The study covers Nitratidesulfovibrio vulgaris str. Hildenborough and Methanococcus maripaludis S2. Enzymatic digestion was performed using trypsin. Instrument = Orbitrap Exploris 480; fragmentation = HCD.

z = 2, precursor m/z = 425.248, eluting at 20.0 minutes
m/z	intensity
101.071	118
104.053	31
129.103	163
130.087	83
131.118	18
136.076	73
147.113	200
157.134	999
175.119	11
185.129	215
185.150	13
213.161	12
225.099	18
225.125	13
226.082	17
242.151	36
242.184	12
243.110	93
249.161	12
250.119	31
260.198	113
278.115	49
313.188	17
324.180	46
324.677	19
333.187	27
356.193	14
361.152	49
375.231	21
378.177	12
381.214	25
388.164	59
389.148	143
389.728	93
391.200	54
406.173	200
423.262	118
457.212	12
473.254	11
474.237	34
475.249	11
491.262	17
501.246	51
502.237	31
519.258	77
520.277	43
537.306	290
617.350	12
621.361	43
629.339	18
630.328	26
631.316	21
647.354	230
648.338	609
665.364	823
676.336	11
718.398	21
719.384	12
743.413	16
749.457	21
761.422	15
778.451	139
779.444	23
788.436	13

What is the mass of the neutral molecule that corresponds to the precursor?
Mass (neutral) 848.481 Da, computed as (m/z − 1.00728) × 2.

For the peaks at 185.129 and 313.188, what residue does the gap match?
The gap equals 128.059 and corresponds to glutamine (Q), which has a residue mass of 128.059.

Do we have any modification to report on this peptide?
No, none.

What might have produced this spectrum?
ALQNYLK (0.99)

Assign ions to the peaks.
y(1) +K: 147.113
y(2) +L: 260.198
y(3) +Y: 423.262
y(4) +N: 537.306
y(5) +Q: 665.364
y(5)²⁺: 333.187
y(6) +L: 778.451
y(6)²⁺: 389.728
b(2) +AL: 185.129
b(3) +Q: 313.188
y(1)-H2O: 129.103
y(1)-NH3: 130.087
y(4)-NH3: 520.277
y(5)-NH3: 648.338
y(6)-NH3: 761.422
y(6)-NH3²⁺: 381.214
a(2): 157.134
internal LQ: 242.151
internal QN: 243.110
internal NY-CO: 250.119
internal NY: 278.115
internal LQN: 356.193
internal NYL: 391.200
internal QNY: 406.173
internal LQNY: 519.258
Q immonium: 101.071
Y immonium: 136.076

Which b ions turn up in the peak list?
b2 and b3.

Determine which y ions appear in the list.
y1, y2, y3, y4, y5 and y6.

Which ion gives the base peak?
Ion a(2) is the peak at m/z 157.134: the first 2 residues (AL), charge 1+, minus CO.

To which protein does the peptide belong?
HMGL-like domain protein (DVU_0398, Q72F17, Nitratidesulfovibrio vulgaris), residues 163 to 169.